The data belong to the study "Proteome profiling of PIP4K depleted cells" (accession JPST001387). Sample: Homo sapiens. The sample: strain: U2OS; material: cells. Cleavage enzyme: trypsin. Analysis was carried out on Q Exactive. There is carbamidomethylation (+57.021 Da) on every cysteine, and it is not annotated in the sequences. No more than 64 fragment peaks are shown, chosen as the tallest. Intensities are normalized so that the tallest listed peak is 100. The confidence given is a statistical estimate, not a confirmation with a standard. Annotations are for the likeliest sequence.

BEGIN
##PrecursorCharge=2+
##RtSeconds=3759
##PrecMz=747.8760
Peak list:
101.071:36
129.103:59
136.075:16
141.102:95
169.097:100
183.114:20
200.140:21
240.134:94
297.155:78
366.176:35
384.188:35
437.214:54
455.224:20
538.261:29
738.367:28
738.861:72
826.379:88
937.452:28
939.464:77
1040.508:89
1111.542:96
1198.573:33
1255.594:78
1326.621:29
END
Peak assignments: y11 1040.508, y12 1111.542, y13 1198.573, b2 169.097, b3 297.155, b4 384.188, b5 455.224, y9-H2O 826.379, b4-H2O 366.176, b5-H2O 437.214, a2 141.102, parent-H2O^2 738.861, AAP internal 240.134, imm Q 101.071
Proposed sequence: APQSAVPADTAAAPEV
Match probability: 0.45
Next best: something unlisted - 0.55